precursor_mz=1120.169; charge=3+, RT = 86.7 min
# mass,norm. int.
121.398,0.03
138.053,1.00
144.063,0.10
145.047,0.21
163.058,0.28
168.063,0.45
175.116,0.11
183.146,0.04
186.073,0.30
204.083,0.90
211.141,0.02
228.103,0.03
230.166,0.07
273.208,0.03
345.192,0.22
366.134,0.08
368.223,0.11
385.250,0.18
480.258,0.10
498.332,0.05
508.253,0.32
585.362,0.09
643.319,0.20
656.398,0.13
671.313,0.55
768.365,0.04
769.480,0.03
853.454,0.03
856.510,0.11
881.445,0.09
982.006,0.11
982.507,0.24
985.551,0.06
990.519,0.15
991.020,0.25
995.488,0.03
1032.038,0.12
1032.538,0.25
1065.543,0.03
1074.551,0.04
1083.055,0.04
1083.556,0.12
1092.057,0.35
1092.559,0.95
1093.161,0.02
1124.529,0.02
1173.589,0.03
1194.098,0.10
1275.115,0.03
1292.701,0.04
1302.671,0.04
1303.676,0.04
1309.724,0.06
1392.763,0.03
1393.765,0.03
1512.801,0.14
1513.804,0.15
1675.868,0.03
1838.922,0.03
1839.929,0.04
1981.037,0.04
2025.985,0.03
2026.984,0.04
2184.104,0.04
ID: [TMT6plex]-DYYPINESLASLPLR carrying about 1378 Da of N-glycan of unsettled composition
Confidence: 90%
Neutral mass: 3357.485 Da
Peak identities:
175.116: y1
385.250: y3
498.332: y4
585.362: y5
656.398: y6
769.480: y7
856.510: y8
985.551: y9
1309.724: y12
345.192: b1
508.253: b2
671.313: b3
768.365: b4
881.445: b5
995.488: b6
1124.529: b7
368.223: y3-NH3
1292.701: y12-NH3
480.258: a2
643.319: a3
853.454: a5
138.053: oxonium HexNAc fragment
144.063: oxonium HexNAc fragment
168.063: oxonium HexNAc-2H2O
186.073: oxonium HexNAc-H2O
204.083: oxonium HexNAc
366.134: oxonium HexHexNAc
990.519: Y0++
1092.057: Y1++
183.146: int PI-CO
211.141: int PI
230.166: whole tag
991.020: Y0++ iso1

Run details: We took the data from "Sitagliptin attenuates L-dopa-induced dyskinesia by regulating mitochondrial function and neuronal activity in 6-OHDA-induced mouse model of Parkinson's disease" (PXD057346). The sample under study is from Mus musculus. The digest was prepared with trypsin. Precursors were fragmented using HCD; instrument: Orbitrap Exploris 240.